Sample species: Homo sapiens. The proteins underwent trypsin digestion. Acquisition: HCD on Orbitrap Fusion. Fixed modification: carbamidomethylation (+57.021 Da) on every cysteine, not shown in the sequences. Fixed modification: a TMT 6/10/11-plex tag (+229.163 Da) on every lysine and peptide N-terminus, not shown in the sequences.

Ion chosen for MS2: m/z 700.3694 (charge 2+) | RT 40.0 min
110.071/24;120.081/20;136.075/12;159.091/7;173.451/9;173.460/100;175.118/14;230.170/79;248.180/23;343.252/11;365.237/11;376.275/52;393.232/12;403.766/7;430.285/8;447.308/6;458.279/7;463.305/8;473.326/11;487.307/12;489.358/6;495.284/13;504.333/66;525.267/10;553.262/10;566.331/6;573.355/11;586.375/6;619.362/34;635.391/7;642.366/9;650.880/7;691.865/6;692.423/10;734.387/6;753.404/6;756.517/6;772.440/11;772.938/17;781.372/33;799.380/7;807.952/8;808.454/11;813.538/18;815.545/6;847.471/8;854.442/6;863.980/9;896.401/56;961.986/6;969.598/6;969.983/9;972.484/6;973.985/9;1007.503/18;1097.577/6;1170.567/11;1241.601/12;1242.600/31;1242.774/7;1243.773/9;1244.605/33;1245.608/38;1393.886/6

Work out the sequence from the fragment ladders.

The neutral mass of the precursor (m/z 700.3694, 2+) is 1398.724 Da.

y-ion ladder, read starting at the C-terminus, from H2O plus a proton (19.018):
y1 376.275: +357.257 = K(+229.16)
y2 447.308: +71.033 = A
y3 504.333: +57.025 = G
y4 619.362: +115.029 = a mass that would fit D
y5 734.387: +115.025 = D
y6 847.471: +113.084 = L/I
y7 1007.503: +160.032 = C(+57.02)
Whole peptide (MH+) minus the last y ion: 392.23 = Y with the terminal +229.16

b series | from N-terminus | start H+ (1.007):
b1 393.232: +392.225 = Y with the terminal +229.16
b2 553.262: +160.030 = C(+57.02)
b4 781.372: +228.110 = perhaps D + L/I, or E + V, or M + P (order unknown)
b5 896.401: +115.029 = a mass that would fit D
What is left from the last b ion to MH+ less water: 485.32 = perhaps K(+229.16) + Q (order unknown)

Combined: YCLD[115.029 Da]GAK. These steps give only the mass of each gap. Leu and Ile weigh the same, so both are written L.

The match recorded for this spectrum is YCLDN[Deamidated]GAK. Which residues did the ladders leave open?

The gap of 115.029 is N[Deamidated], calculated 115.027.
The whole peptide comes to 1398.722 Da, against 1398.724 measured.

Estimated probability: 0.99
Interpreted peaks: 376.275 = y1, 447.308 = y2, 504.333 = y3, 619.362 = y4, 734.387 = y5, 847.471 = y6, 1007.503 = y7, 393.232 = b1, 553.262 = b2, 781.372 = b4, 896.401 = b5, 430.285 = y2-NH3, 487.307 = y3-NH3, 365.237 = a1, 525.267 = a2, 136.075 = immonium Y, 230.170 = intact tag